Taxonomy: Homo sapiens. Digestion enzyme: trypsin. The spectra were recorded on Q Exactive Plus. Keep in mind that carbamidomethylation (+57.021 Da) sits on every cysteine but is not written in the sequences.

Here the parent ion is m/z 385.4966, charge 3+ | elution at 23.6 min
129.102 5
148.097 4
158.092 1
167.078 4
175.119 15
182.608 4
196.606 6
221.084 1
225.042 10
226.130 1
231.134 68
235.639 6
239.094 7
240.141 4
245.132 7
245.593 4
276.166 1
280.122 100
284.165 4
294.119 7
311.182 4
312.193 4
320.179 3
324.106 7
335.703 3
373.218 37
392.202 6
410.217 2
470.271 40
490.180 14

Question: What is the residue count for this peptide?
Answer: Peptide length = 9 residues.

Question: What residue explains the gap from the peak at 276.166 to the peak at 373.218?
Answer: The difference is 97.052, which corresponds to proline (P), residue mass 97.053.

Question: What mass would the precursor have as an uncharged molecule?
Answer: Taking the proton mass 1.00728 off the m/z and then multiplying by 3 gives 1153.468 Da.

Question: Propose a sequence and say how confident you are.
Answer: RS[Phospho]PS[Phospho]PPPTR
Confidence: 99%

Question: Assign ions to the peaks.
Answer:
y1-NH3 158.092
y1 175.119
b2-H3PO4 226.130
y4++ 235.639
b4-H3PO4++ 245.593
y2 276.166
y5++ 284.165
b5-H3PO4++ 294.119
b2 324.106
y3 373.218
y4 470.271
b4-H3PO4 490.180

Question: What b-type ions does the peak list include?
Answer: b2.

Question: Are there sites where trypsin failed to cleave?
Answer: missed=1; after R1.

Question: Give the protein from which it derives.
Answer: Serine/arginine repetitive matrix protein 1 (SRRM1, Q8IYB3), residues 548 to 556.